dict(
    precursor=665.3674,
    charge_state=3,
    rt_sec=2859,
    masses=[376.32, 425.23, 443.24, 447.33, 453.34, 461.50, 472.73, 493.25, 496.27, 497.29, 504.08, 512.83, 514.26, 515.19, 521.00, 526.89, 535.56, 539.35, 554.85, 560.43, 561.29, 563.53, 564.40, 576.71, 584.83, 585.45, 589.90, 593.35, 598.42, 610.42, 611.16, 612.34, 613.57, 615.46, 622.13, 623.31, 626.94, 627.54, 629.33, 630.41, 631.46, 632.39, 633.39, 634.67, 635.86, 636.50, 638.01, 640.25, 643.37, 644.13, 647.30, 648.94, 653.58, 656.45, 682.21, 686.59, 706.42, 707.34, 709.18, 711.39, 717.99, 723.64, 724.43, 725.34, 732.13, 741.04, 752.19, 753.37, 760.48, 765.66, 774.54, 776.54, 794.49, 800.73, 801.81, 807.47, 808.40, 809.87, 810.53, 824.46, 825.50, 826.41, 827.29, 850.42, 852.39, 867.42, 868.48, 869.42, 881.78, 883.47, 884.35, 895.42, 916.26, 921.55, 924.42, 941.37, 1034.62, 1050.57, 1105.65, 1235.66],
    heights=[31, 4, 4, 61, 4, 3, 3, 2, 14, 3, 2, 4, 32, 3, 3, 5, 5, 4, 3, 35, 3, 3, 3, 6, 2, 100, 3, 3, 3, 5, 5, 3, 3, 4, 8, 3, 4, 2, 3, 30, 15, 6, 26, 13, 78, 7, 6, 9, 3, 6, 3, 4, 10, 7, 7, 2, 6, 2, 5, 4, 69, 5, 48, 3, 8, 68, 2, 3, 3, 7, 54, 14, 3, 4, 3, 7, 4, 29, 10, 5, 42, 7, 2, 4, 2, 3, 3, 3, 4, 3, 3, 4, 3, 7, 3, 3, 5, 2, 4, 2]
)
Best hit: EQGQAPITPQQGQALAK[TMT6plex]
Chance of being right: 99%
PTMs: a TMT 6/10/11-plex tag on K17 | Elemental formula: C83[13C]4H145N24[15N]O28 | Mass error: +0.4 ppm | Share of listed intensity explained: 66% | Cleavages seen: 10 of 16 | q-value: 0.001 | Protein match: Rho-related GTP-binding protein RhoG (RHOG, P84095) | Position in protein: 131-147 | Organism: Homo sapiens | Measured neutral mass: 1993.080 Da | Order taken from the database: E1-Q4, P6-I7, P9-Q10, Q11-G12
Peak identities:
y1: 376.32
b4-18: 425.23
b4: 443.24
y2: 447.33
b5-18: 496.27
b5: 514.26
b5 M+1: 515.19
y3: 560.43
y3 M+1: 561.29
y9^2+: 585.45
y4: 631.46
y4 M+1: 632.39
y10^2+: 635.86
b7-18: 706.42
b14^2+: 717.99
b7: 724.43
b7 M+1: 725.34
y12^2+: 741.04
b15^2+: 774.54
y13^2+: 776.54
b16^2+: 809.87
b8: 825.50
b8 M+1: 826.41
b10: 1050.57
b12: 1235.66

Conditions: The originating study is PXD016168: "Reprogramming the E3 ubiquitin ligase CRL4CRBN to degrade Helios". The analysed material came from Homo sapiens. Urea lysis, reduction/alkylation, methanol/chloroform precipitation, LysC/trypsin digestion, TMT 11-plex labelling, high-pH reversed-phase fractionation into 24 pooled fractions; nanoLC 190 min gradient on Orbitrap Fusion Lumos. Experimental condition: run type: fraction series; strain: Jurkat; material: cells; health: T-cell acute lymphoblastic leukemia cell line; time: 4 hours; tmt channels: vehicle (DMSO) x3, ALV1 1 µM, ALV2 1 µM; fraction: 12. Cleaved with trypsin. Fragmentation: CID; instrument: Orbitrap Fusion Lumos. Expect fragment mass errors of up to 0.5 m/z.